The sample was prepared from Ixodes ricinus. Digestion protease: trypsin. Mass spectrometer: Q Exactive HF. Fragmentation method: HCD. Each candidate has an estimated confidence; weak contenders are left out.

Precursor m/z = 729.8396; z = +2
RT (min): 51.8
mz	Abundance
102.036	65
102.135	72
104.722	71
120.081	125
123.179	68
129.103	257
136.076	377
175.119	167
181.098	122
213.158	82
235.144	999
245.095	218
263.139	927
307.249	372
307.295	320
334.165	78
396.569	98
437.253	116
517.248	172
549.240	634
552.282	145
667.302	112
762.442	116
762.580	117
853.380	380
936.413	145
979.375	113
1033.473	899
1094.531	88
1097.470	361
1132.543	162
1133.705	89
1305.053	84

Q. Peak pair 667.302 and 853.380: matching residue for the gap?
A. Gap 186.078: tryptophan (W), residue mass 186.079.

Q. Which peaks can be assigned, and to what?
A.
- y1, 175.119
- y3, 437.253
- y4, 552.282
- y5, 667.302
- y6, 853.380
- y8, 1097.470
- y8²⁺, 549.240
- b2, 263.139
- y8-CH4SO, 1033.473
- y9-CH4SO, 1132.543
- a2, 235.144
- internal PM(ox), 245.095
- Imm-Y, 136.076

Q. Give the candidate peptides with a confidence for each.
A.
1) YVVPM(ox)WDDVYR - confident, 98%

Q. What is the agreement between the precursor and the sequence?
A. The calculated value is m/z 729.8397, and the resulting error is -0.2 ppm.

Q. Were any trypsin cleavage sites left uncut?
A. No missed sites.